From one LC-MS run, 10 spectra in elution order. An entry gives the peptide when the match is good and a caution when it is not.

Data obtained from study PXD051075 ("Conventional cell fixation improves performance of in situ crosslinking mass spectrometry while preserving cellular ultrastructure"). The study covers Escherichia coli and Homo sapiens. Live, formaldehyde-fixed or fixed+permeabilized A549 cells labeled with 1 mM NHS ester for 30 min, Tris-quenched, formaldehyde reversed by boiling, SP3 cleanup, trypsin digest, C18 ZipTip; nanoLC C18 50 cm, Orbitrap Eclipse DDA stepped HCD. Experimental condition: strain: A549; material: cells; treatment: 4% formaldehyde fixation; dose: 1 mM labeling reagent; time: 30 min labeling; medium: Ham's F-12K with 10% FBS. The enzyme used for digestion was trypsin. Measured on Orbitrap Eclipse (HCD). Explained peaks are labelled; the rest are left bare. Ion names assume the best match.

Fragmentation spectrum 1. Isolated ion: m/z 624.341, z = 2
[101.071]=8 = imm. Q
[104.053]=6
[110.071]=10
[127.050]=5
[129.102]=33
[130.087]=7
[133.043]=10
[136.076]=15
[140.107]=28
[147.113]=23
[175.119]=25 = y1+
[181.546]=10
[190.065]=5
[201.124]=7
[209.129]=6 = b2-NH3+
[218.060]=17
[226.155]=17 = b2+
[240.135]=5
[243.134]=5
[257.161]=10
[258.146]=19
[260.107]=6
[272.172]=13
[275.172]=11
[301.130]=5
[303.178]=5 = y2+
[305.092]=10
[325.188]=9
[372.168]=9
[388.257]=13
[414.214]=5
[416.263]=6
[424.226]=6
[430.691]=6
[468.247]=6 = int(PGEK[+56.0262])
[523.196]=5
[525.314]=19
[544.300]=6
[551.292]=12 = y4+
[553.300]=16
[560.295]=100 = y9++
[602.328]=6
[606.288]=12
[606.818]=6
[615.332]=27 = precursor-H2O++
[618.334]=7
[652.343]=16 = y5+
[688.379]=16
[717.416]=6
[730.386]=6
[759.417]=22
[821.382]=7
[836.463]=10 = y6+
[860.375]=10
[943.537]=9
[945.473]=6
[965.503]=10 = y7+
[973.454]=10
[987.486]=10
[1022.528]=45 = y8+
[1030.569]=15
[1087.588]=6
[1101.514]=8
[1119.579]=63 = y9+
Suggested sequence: KPGEK[+56.0262]TFTQR [90%]

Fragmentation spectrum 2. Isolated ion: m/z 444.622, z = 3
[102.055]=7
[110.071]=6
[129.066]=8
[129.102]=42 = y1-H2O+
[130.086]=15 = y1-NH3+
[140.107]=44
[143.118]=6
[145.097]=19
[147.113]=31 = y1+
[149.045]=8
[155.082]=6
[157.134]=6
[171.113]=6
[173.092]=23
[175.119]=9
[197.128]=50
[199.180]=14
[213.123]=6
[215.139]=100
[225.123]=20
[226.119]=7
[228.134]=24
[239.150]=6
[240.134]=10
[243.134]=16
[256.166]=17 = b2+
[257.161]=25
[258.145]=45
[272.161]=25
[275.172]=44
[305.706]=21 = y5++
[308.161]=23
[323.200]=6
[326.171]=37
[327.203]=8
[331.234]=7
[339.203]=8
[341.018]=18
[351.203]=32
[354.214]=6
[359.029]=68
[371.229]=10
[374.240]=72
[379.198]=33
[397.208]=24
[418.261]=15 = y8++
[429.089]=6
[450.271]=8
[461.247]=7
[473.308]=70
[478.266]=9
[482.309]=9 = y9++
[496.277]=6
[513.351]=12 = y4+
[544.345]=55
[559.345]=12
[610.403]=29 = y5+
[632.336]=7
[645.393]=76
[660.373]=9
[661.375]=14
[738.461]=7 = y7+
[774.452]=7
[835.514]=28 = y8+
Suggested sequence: AK[+56.0262]LKPGAPLRPK [40%]; alternatively none of these [60%]

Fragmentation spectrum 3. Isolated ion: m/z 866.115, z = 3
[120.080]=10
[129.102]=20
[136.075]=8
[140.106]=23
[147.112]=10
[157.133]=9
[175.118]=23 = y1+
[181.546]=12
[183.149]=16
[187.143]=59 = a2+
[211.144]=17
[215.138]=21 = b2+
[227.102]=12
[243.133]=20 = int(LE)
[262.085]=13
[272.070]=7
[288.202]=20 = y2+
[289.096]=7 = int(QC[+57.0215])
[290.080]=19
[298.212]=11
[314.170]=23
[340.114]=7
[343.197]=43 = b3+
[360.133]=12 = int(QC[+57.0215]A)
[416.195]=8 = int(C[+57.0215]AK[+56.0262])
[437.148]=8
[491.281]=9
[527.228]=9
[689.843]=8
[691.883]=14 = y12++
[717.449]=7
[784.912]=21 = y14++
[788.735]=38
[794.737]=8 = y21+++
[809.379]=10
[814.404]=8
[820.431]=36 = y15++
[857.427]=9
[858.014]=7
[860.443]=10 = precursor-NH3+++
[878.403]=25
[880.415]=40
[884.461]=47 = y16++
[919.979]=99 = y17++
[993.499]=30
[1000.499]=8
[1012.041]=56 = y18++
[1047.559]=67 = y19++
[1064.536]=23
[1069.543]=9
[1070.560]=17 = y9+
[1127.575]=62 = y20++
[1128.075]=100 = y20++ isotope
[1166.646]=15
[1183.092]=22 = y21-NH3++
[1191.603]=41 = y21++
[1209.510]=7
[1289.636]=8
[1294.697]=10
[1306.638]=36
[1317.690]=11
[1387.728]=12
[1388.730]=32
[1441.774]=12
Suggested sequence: TIQC[+57.0215]AK[+56.0262]AQAGEGVRPSPMQLELR [90%]

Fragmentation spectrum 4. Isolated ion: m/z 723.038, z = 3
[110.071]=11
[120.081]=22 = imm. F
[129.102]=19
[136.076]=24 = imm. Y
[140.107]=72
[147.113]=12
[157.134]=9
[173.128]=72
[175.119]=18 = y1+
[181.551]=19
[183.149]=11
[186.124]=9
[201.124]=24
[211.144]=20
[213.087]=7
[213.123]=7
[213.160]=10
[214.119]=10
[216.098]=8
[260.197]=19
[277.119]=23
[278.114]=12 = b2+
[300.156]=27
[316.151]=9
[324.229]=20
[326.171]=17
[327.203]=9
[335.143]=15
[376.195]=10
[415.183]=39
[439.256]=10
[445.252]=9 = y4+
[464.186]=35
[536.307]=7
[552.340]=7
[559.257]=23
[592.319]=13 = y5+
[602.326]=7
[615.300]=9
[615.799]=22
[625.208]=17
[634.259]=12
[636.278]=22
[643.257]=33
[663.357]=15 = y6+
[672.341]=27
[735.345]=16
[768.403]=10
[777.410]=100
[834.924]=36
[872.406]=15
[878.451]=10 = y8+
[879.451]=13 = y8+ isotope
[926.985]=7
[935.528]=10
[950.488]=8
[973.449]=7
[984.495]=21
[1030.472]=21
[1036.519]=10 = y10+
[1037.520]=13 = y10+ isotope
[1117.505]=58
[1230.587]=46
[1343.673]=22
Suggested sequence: YNPEQTK[+56.0262]VLSASQAFAAQR via the M+2 peak [40%]; alternatively none of these [60%]

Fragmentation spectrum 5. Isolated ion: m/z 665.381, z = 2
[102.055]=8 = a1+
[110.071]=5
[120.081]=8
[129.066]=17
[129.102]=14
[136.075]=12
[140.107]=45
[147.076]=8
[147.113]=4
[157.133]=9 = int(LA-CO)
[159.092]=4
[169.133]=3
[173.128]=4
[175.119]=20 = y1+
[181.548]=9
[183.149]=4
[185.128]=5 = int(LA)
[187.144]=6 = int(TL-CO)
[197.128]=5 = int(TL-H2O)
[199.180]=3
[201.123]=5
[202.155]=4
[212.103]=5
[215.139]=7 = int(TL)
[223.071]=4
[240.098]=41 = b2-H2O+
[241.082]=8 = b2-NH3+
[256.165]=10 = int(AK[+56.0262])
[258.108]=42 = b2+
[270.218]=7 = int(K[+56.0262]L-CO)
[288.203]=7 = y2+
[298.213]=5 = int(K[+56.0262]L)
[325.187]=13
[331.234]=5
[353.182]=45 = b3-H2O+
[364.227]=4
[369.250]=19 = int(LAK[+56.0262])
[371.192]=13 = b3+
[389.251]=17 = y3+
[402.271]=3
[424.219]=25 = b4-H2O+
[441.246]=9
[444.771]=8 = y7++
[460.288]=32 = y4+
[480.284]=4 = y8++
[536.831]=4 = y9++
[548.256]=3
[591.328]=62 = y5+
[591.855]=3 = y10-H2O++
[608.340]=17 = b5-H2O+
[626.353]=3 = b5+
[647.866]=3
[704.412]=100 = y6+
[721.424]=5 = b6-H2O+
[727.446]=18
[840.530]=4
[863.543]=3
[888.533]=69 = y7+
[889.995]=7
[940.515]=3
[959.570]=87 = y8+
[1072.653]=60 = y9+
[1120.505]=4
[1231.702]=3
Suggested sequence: EQLAK[+56.0262]LMATLR [90%]

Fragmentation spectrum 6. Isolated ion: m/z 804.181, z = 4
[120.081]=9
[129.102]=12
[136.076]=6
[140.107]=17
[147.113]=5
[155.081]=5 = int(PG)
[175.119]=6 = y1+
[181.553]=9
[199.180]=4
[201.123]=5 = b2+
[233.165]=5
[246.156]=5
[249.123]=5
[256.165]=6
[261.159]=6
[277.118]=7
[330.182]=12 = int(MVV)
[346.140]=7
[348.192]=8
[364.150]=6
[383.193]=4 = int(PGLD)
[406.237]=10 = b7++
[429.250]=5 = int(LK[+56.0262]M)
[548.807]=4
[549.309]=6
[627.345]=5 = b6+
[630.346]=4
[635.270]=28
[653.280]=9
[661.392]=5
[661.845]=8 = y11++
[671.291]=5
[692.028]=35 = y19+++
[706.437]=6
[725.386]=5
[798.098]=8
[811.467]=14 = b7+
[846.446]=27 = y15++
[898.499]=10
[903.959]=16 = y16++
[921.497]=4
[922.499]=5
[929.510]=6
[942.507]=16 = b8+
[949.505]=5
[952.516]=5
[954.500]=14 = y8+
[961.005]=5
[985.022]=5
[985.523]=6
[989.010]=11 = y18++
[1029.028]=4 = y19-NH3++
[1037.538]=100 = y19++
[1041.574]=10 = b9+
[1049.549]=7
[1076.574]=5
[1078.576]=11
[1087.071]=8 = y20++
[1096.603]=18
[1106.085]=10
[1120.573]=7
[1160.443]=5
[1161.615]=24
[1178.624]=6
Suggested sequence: VTQQGLK[+56.0262]MVVPGLDGAQIPRDPSQQELPR [40%]; alternatively none of these [60%]

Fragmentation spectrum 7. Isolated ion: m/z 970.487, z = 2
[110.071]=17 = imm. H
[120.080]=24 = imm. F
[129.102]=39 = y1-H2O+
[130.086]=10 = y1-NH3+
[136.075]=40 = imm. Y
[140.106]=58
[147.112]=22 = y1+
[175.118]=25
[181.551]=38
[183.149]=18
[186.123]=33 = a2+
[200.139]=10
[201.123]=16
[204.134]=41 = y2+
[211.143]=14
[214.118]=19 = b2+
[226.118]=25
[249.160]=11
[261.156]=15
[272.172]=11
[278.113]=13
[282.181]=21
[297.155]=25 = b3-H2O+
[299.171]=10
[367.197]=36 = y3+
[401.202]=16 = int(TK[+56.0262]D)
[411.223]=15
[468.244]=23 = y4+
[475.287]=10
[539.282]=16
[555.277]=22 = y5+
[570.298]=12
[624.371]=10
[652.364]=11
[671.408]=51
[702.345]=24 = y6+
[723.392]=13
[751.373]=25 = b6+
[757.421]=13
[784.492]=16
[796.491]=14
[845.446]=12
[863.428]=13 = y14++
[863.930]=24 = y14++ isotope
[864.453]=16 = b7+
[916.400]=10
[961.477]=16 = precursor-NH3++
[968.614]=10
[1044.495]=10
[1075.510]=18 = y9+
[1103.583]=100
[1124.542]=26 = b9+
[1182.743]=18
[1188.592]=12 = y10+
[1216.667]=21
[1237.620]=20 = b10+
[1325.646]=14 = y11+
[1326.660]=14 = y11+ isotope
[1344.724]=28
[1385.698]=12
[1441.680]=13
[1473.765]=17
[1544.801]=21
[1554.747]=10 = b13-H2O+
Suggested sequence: NVTK[+56.0262]DHIMEIFSTYGK via the M+1 peak [90%]

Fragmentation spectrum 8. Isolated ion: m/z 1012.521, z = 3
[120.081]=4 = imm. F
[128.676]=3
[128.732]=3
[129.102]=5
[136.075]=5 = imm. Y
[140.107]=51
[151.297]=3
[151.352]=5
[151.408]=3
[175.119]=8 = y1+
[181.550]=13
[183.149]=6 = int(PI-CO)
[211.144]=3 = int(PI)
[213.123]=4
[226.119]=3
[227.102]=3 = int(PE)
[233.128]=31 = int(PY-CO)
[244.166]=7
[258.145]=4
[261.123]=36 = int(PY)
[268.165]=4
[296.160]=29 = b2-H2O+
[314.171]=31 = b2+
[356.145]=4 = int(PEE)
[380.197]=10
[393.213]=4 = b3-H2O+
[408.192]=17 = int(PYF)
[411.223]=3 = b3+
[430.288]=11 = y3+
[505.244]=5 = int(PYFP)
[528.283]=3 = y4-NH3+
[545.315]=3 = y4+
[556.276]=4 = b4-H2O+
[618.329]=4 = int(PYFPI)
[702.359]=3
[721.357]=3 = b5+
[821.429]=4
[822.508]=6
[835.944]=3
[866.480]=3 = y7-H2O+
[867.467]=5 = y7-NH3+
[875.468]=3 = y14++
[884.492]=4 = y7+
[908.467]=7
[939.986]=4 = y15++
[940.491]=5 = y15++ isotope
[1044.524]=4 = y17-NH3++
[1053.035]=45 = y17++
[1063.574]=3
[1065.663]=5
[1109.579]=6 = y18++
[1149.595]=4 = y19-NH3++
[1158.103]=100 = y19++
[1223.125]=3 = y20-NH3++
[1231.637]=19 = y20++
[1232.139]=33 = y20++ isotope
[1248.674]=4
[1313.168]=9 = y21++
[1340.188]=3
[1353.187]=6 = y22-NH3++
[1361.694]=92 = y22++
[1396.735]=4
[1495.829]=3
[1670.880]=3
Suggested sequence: EK[+56.0262]PYFPIPEEYTFIQNVPLEDRVR [90%]

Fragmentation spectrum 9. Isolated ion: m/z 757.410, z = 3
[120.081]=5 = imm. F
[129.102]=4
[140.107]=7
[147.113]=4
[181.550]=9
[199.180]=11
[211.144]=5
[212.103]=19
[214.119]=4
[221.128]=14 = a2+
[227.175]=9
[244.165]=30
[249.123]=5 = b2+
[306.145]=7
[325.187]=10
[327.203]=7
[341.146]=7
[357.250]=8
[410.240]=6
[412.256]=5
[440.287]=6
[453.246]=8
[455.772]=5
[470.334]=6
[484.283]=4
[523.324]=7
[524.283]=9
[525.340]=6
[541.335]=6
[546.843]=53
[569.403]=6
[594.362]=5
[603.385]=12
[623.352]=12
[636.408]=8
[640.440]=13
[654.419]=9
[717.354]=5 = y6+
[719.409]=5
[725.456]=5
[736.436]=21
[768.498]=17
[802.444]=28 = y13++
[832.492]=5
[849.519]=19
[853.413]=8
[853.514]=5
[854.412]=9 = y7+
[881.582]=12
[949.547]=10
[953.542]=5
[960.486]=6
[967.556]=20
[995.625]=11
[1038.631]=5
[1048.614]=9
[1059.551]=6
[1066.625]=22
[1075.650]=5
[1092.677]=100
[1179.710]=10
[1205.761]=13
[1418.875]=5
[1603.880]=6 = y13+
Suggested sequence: TFSFAIPLIEK[+56.0262]LHGELQDR [35%]; alternatively none of these [65%]

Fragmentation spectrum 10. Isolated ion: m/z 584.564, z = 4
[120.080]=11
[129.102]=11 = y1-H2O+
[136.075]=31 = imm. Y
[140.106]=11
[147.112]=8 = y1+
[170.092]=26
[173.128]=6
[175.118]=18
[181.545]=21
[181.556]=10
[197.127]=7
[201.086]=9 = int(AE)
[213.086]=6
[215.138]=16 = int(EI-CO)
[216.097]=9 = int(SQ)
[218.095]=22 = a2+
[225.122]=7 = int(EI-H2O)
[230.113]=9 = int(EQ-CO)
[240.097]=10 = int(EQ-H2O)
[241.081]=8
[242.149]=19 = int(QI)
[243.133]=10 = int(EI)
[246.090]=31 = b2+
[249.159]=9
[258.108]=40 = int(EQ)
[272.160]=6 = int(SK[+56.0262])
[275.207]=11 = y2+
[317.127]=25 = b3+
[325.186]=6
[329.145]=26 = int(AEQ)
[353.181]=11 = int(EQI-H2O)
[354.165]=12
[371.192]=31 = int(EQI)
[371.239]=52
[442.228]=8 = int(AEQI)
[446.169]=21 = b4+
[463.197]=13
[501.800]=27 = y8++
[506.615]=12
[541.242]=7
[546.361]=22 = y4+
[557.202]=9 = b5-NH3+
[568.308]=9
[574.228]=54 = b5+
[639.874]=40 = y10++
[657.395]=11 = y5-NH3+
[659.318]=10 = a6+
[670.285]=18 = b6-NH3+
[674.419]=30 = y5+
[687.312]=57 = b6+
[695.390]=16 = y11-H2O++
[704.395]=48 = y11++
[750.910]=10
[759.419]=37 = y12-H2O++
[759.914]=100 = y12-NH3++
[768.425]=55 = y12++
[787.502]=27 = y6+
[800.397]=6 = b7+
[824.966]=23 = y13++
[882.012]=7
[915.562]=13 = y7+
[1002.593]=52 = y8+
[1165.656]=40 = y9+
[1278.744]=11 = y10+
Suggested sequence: NMAEQIIQEIYSQIQSK[+56.0262]KK [80%]; alternatively NMAEQIIQEIYSQIQSKK[+56.0262]K [5%]
Too few site-determining ions to place the modification firmly.